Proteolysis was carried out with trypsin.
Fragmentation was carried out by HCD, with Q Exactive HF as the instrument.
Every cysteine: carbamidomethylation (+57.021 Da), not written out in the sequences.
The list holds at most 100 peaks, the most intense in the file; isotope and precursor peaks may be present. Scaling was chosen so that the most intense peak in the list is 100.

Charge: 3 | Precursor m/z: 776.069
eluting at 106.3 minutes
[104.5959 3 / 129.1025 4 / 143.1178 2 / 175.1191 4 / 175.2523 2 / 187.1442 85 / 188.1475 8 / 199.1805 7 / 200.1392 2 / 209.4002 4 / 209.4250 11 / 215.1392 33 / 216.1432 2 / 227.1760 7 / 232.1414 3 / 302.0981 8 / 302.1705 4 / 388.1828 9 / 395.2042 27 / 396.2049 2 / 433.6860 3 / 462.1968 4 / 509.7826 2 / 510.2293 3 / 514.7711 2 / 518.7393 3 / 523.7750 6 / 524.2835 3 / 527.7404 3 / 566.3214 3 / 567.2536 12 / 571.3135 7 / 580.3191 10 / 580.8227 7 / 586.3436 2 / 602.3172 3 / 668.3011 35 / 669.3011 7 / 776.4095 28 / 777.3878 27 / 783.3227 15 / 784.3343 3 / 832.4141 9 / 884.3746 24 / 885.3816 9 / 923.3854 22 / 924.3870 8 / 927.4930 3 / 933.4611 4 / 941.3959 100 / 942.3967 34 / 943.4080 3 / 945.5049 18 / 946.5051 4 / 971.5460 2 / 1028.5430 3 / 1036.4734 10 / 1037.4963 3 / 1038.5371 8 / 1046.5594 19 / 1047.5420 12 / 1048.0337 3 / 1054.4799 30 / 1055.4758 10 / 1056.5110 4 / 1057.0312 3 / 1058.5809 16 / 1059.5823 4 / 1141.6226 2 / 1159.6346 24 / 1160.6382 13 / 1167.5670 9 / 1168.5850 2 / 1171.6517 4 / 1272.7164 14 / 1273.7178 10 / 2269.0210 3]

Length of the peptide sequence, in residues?
The peptide has 22 residues.

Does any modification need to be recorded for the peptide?
Modified: yes (deamidation on N4).

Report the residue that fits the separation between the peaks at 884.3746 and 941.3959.
The gap amounts to 57.0213; the matching residue is glycine (G) at residue mass 57.0215.

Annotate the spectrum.
y1+ = 175.1191; a2+ = 187.1442; a2+ 13C = 188.1475; internal IL-CO = 199.1805; b2+ = 215.1392; b2+ 13C = 216.1432; internal IL = 227.1760; y2+ = 232.1414; b3+ = 302.1705; internal SN(deam)GK = 388.1828; y3+ = 395.2042; y3+ 13C = 396.2049; y8-H2O++ = 433.6860; y9-H2O++ = 462.1968; y4+ = 510.2293; b10-H2O++ = 514.7711; y10-H2O++ = 518.7393; b10++ = 523.7750; y10++ = 527.7404; y5+ = 567.2536; b11-H2O++ = 571.3135; b11++ = 580.3191; b11++ 13C = 580.8227; b6+ = 602.3172; y6+ = 668.3011; y6+ 13C = 669.3011; y7+ = 783.3227; y8+ = 884.3746; y8+ 13C = 885.3816; y9-H2O+ = 923.3854; y9-H2O+ 13C = 924.3870; b9+ = 933.4611; y9+ = 941.3959; y9+ 13C = 942.3967; y9+ 13C2 = 943.4080; b10-H2O+ = 1028.5430; y10-H2O+ = 1036.4734; b10+ = 1046.5594; y20-H2O++ = 1047.5420; y10+ = 1054.4799; y10+ 13C = 1055.4758; b11-H2O+ = 1141.6226; b11+ = 1159.6346; b11+ 13C = 1160.6382; y11+ = 1167.5670; b12+ = 1272.7164; b12+ 13C = 1273.7178

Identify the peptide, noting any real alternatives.
TISN(deam)GKPFSILLLGTDTGDYGR (probable, 90%)

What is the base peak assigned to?
The peak at m/z 941.3959 is y9+: the last 9 residues (GTDTGDYGR), charge 1+.

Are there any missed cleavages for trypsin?
No, none.